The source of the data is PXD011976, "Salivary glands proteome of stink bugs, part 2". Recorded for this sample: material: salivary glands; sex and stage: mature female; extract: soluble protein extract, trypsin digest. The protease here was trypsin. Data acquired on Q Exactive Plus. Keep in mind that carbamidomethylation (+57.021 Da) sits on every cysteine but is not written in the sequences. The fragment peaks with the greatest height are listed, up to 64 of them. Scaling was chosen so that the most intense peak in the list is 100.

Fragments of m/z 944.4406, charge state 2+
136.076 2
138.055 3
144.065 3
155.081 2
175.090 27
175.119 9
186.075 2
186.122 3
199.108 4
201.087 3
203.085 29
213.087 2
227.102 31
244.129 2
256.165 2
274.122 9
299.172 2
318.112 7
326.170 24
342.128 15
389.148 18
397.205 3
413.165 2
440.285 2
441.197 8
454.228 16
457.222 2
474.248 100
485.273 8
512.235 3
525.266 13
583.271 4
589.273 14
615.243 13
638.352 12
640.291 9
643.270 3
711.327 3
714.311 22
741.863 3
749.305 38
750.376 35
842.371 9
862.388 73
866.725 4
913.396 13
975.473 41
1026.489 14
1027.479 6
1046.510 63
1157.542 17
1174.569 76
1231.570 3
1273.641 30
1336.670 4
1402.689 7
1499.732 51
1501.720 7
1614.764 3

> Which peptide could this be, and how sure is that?
#1 AMADPEVQAILCDPAMR - 99%

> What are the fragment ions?
- y1, 175.119
- y4, 474.248
- y5, 589.273
- y6, 749.305
- y7, 862.388
- y8, 975.473
- y9, 1046.510
- y10, 1174.569
- y11, 1273.641
- y12, 1402.689
- y13, 1499.732
- y13²⁺, 750.376
- y14, 1614.764
- b2, 203.085
- b3, 274.122
- b4, 389.148
- b6, 615.243
- b7, 714.311
- b8, 842.371
- b10, 1026.489
- y4-NH3, 457.222
- y10-NH3, 1157.542
- y13-NH3²⁺, 741.863
- a2, 175.090
- PE-CO internal, 199.108
- DP internal, 213.087
- PE internal, 227.102
- VQA internal, 299.172
- MAD internal, 318.112
- PEV internal, 326.170
- DPE internal, 342.128
- ADPE internal, 413.165
- DPEV internal, 441.197
- PEVQ internal, 454.228
- PEVQA internal, 525.266
- PEVQAI internal, 638.352

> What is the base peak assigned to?
At m/z 474.248: y4, corresponding to the last 4 residues (PAMR), charge 1+.

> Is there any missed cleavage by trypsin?
It has none.

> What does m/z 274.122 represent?
You are looking at b3 at m/z 274.122, which corresponds to the first 3 residues (AMA), charge 1+.

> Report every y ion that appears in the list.
y1, y4, y5, y6, y7, y8, y9, y10, y11, y12, y13 and y14.